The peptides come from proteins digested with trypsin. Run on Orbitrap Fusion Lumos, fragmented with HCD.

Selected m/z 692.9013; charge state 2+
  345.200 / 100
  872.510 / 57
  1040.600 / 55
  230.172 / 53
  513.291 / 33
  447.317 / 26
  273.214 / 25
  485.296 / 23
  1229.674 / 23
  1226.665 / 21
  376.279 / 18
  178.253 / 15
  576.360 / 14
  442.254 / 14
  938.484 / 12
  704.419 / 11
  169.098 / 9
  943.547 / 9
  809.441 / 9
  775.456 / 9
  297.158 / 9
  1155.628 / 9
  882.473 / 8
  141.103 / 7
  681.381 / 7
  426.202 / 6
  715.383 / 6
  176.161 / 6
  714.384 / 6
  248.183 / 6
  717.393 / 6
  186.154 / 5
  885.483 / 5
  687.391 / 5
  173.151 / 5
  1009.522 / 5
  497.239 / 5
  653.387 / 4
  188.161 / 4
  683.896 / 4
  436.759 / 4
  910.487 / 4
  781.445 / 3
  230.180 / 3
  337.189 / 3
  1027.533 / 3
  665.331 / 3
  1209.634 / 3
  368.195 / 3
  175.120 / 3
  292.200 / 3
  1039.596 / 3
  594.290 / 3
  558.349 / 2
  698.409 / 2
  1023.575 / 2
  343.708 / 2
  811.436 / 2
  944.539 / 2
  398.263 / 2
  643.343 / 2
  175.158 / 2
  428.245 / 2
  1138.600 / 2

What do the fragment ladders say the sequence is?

The 2+ precursor at m/z 692.9013 corresponds to a neutral mass of 1383.788 Da.

y fragments, read from the C-terminus, starting with one water and one proton (19.018):
y1 376.279: +357.261 = K(+229.16)
y2 447.317: +71.038 = A
y3 576.360: +129.043 = E
y4 704.419: +128.059 = Q
y5 775.456: +71.037 = A
y6 872.510: +97.054 = P
y7 943.547: +71.037 = A
y8 1040.600: +97.053 = P
Delta (MH+ - last y): 344.20 = D with the terminal +229.16

b-ion ladder, read starting at the N-terminus, from a single proton (1.007):
b1 345.200: +344.193 = D with the terminal +229.16
b2 442.254: +97.054 = P
b3 513.291: +71.037 = A
b5 681.381: +168.090 = a gap that fits A + P (order open)
b6 809.441: +128.060 = Q
b7 938.484: +129.043 = E
b8 1009.522: +71.038 = A
Going from the last b ion to the whole peptide (MH+ minus water): 357.26 = K(+229.16)

Peptide match [TMT6plex]-DPAPAQEAK[TMT6plex]; calc. mass 1383.776 Da.

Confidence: confident, 99%
Peak labels:
y1: 376.279
y2: 447.317
y3: 576.360
y4: 704.419
y5: 775.456
y6: 872.510
y6^2: 436.759
y7: 943.547
y8: 1040.600
b1: 345.200
b2: 442.254
b3: 513.291
b5: 681.381
b6: 809.441
b7: 938.484
b8: 1009.522
y3-18: 558.349
y4-17: 687.391
y4-18^2: 343.708
y6-17^2: 428.245
y8-17: 1023.575
a3: 485.296
a5: 653.387
a6: 781.445
a7: 910.487
prec-18^2: 683.896
int(PA-28): 141.103
int(PA): 169.098
int(PAQ): 297.158
int(PAPA): 337.189
int(APAQ): 368.195
int(PAQE): 426.202
int(PAQEA): 497.239
int(PAPAQE): 594.290
tag ion: 230.172